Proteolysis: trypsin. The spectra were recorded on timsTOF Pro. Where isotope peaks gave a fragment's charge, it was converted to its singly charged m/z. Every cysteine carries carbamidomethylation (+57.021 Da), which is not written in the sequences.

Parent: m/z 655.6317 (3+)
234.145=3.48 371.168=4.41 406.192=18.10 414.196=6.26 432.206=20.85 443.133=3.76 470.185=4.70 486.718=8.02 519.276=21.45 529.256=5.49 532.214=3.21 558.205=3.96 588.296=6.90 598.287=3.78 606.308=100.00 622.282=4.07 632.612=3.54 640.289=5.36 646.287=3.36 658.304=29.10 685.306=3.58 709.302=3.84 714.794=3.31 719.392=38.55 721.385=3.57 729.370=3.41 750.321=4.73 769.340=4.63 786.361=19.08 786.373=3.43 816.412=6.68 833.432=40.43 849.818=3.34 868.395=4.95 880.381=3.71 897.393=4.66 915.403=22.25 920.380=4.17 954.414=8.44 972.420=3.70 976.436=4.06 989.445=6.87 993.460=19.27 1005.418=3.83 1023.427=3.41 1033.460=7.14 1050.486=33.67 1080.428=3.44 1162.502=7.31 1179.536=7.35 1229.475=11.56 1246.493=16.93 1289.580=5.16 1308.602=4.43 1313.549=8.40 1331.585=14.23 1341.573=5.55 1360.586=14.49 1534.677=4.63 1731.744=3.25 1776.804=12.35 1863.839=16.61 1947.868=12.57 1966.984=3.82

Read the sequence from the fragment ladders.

Precursor m/z 655.6317, charge 3+, neutral mass 1963.873 Da.

With water plus a proton (19.018) as the starting point, the y ladder from the C-terminus reads:
y2 234.145: +215.127 = a gap (could be K + S, in either order)
y4 406.192: +172.047 = a gap (could be D + G, in either order)
y5 519.276: +113.084 = L/I
y6 606.308: +87.032 = S
y7 719.392: +113.084 = L/I
y8 833.432: +114.040 = N
y9 993.460: +160.028 = C(+57.02)
y10 1050.486: +57.026 = G
y11 1179.536: +129.050 = E
y(n) 1776.804: +597.268 = a stretch that the mass alone does not identify
y(n) 1863.839: +87.035 = S
Taking the last y ion from MH+ leaves 101.04 = T

b ladder from the N-terminus, baseline proton = 1.007:
b(n) 432.206: +431.199 = a stretch that the mass alone does not identify
b(n) 529.256: +97.050 = P
b(n) 658.304: +129.048 = E
b(n) 786.361: +128.057 = Q
b(n) 915.403: +129.042 = E
b(n) 972.420: +57.017 = G
b(n) 1246.493: +274.073 = a gap (could be C(+57.02) + N, in either order)
b(n) 1731.744: +485.251 = a stretch that the mass alone does not identify
Remaining mass between the last b ion and MH+ - H2O: 215.13 = a gap (could be K + S, in either order)

The complement of y 1776.804 lies 243.12 from b 432.206: a gap (could be D + K, or R + S, in either order)

Together the steps give TS(243.12 Da)PEQEGCNLSL(172.047 Da)(215.127 Da), with each open stretch written as its mass. L is written for L/I.

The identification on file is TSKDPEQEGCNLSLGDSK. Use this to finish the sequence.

KD weighs 243.122, for the gap of 243.12.
GD weighs 172.048, for the gap of 172.047.
SK weighs 215.127, for the gap of 215.127.
The peptide's calculated mass is 1963.879 Da.

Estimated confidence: 99%
Annotated peaks: 234.145 y_2 +SK, 406.192 y_4 +GD, 519.276 y_5 +L, 606.308 y_6 +S, 719.392 y_7 +L, 833.432 y_8 +N, 993.460 y_9 +C, 1050.486 y_10 +G, 1179.536 y_11 +E, 1776.804 y_16, 1863.839 y_17 +S, 432.206 b_4, 529.256 b_5 +P, 658.304 b_6 +E, 786.361 b_7 +Q, 915.403 b_8 +E, 972.420 b_9 +G, 486.718 b_9(2+), 1246.493 b_11 +CN, 1731.744 b_16, 588.296 y_6-H2O, 816.412 y_8-NH3, 976.436 y_9-NH3, 1033.460 y_10-NH3, 1162.502 y_11-NH3, 1289.580 y_12-H2O, 880.381 y_16-NH3(2+), 414.196 b_4-H2O, 640.289 b_6-H2O, 769.340 b_7-NH3, 897.393 b_8-H2O, 954.414 b_9-H2O, 1229.475 b_11-NH3, 1341.573 b_12-H2O, 714.794 b_13-H2O(2+), 470.185 int(DPEQ)